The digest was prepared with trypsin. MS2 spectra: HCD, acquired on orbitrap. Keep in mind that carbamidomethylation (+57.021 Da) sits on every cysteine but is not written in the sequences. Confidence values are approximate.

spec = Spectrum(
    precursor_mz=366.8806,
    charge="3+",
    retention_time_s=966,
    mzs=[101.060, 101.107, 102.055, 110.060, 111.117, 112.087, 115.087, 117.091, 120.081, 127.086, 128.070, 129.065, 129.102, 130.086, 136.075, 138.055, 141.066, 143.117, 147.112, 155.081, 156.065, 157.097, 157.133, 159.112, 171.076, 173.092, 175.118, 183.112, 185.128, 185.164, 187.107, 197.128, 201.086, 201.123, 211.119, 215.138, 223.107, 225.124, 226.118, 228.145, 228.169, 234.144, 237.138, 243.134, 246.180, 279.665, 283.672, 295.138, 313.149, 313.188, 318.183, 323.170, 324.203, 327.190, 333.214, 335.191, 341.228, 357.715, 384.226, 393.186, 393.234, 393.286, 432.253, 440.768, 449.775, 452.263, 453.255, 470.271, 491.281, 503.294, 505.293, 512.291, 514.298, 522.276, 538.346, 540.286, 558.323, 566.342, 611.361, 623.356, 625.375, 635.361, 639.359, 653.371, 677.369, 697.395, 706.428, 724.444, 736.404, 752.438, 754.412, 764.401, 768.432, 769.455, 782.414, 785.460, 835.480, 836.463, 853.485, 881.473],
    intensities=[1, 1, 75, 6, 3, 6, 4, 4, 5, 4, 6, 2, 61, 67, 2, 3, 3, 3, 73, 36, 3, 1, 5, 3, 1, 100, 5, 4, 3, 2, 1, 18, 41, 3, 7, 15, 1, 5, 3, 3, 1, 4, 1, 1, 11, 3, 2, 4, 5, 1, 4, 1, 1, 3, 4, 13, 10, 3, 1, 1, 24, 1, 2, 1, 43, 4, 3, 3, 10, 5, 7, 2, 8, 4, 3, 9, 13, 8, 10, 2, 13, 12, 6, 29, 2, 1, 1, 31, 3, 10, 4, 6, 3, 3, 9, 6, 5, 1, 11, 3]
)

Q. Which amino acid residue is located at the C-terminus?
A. Lysine, symbol K.

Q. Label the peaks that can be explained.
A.
- 147.112: y1
- 246.180: y2
- 333.214: y3
- 558.323: y6
- 279.665: y6++
- 357.715: y7++
- 785.460: y8
- 393.234: y8++
- 449.775: y9++
- 514.298: y10++
- 201.086: b2
- 129.102: y1-H2O
- 130.086: y1-NH3
- 228.169: y2-H2O
- 697.395: y7-NH3
- 768.432: y8-NH3
- 384.226: y8-H2O++
- 440.768: y9-H2O++
- 505.293: y10-H2O++
- 677.369: b7-H2O
- 173.092: a2
- 127.086: int PG-CO
- 129.065: int GA
- 155.081: int PG
- 157.133: int LA-CO
- 159.112: int SV-CO
- 185.128: int LA
- 187.107: int SV
- 215.138: int EL-CO
- 225.124: int EL-H2O
- 226.118: int PGA
- 228.145: int AR
- 243.134: int EL
- 313.149: int PGAS
- 341.228: int LAR
- 470.271: int ELAR
- 101.107: K immonium
- 102.055: E immonium
- 112.087: R-NH3 immonium

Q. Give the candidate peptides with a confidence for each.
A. AELARPGASVK
How sure: secure, 99%
Other candidates: n/a

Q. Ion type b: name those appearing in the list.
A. b2.

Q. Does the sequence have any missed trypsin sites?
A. None were missed.

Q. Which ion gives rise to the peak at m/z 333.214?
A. What appears at m/z 333.214 is y3, namely the last 3 residues (SVK), charge 1+.